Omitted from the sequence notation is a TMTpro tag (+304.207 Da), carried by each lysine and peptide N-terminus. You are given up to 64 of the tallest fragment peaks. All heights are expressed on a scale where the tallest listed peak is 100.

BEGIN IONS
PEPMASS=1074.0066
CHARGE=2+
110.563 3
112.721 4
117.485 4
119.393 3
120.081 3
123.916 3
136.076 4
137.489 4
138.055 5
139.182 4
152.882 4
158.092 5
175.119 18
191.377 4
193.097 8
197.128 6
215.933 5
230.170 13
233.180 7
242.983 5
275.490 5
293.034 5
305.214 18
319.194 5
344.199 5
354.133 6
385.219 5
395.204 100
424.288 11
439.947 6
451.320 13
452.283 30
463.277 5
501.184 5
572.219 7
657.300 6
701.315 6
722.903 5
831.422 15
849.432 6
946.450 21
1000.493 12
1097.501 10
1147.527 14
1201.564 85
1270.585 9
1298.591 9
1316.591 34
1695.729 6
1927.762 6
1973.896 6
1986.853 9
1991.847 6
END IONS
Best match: FTYDN[Deamidated]SNPVFFDGYR
Confidence in the match: almost certain
Modified residues: deamidation on N5 | Calculated mass: 2145.9968 Da | Precursor error: +0.8 ppm | Explained intensity: 69% | Bond coverage: 7 of 14 | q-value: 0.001 | Taxon: Mus musculus | Observed mass: 2145.999 Da
Interpreted peaks:
mz,ion
120.081,imm F
136.076,imm Y
158.092,y1-NH3+
175.119,y1+
197.128,internal-PV
305.214,tag ion
344.199,internal-PVF
395.204,y3+
424.288,a1+
452.283,b1+
657.300,y5+
831.422,b4+
946.450,b5+
1000.493,y8+
1097.501,y9-NH3+
1147.527,b7+
1201.564,y10+
1298.591,y11-H2O+
1316.591,y11+
1695.729,y14+

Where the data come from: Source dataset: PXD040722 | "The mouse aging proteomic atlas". The biological material was derived from Mus musculus. Digestion: trypsin. The instrument was Orbitrap Fusion Lumos.